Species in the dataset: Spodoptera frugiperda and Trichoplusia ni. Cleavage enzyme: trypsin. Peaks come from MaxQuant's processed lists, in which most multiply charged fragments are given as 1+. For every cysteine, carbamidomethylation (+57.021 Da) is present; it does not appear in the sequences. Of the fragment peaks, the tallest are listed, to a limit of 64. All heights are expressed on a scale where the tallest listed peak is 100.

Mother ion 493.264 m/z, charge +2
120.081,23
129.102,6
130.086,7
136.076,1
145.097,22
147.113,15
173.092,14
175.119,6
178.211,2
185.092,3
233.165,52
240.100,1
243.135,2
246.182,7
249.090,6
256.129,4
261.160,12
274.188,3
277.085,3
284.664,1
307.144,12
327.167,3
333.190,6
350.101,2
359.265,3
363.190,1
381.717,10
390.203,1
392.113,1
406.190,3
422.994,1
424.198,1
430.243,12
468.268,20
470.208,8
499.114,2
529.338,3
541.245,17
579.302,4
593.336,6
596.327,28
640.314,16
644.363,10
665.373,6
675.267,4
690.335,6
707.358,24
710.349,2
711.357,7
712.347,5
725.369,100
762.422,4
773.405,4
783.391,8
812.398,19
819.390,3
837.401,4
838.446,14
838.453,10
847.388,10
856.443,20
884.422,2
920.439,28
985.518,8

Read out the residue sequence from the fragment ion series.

The neutral mass is 984.513 Da for the 2+ precursor at m/z 493.264.

For the y series, read from the C-terminus and start from water plus a proton (19.018):
y1 175.119: +156.101 = R
y2 274.188: +99.069 = V
y4 468.268: +194.080 = a gap, perhaps G + H
y5 596.327: +128.059 = Q
y6 725.369: +129.042 = E
y7 838.453: +113.084 = L/I
From: last y ion; to: whole peptide (MH+); difference: 147.07 = F

b series, read from the N-terminus, beginning at a proton (1.007):
b2 261.160: +260.153 = a gap, perhaps F + L/I
b3 390.203: +129.043 = E
b? 712.347: +322.144 = residues left unassigned
Step from the final b ion to the whole peptide (MH+ - H2O): 255.16 = a gap, perhaps R + V

These steps get as far as FLEQ<gap 194.080>VR, leaving the gaps open. L stands for leucine or isoleucine, which have the same mass.

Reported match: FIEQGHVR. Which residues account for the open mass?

194.080 = GH (calculated 194.080)
Total: 984.514 Da calculated, 984.513 Da from the precursor.

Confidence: 0.99
Peak labels: y1 (175.119) | y2 (274.188) | y4 (468.268) | y5 (596.327) | y6 (725.369) | y6^2 (363.190) | y7 (838.453) | b2 (261.160) | b3 (390.203) | b6 (712.347) | y5-NH3 (579.302) | y6-H2O (707.358) | a2 (233.165) | parent (985.518) | internal IE (243.135) | F immonium (120.081)